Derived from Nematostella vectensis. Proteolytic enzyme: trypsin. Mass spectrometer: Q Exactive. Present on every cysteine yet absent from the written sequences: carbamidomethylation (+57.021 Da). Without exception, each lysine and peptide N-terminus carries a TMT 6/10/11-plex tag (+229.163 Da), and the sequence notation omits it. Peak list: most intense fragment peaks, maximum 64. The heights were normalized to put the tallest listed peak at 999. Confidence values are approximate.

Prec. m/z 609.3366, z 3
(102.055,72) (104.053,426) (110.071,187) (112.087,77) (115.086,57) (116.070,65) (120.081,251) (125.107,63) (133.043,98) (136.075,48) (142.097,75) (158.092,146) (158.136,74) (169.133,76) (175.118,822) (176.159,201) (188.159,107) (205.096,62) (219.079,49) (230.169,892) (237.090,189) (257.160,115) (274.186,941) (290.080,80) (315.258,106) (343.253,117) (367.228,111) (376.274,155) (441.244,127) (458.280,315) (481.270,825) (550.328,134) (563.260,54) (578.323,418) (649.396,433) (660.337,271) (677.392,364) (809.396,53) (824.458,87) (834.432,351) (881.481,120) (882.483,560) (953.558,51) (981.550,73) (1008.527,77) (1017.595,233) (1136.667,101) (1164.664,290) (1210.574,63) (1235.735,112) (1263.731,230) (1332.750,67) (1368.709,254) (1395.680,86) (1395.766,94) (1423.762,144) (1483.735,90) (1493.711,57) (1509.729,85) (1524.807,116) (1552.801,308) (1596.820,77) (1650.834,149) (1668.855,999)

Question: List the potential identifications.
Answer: IDSDKFVCEVR
Confidence: firm
Close rivals: none

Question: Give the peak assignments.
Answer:
175.118 → y_1
274.186 → y_2
563.260 → y_4
809.396 → y_6
1368.709 → y_9
1483.735 → y_10
343.253 → b_1
458.280 → b_2
660.337 → b_4
1017.595 → b_5
1164.664 → b_6
1263.731 → b_7
1423.762 → b_8
1552.801 → b_9
158.092 → y_1-NH3
257.160 → y_2-NH3
315.258 → a_1
1136.667 → a_6
1235.735 → a_7
1395.766 → a_8
1524.807 → a_9
102.055 → immonium E
112.087 → immonium R-NH3
120.081 → immonium F
133.043 → immonium C(cam)
230.169 → tag ion

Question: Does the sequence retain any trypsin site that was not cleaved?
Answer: Uncut after K5; total 1.

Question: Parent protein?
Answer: Anoctamin (NEMVEDRAFT_v1g79192, A7REV0), residues 618 to 628.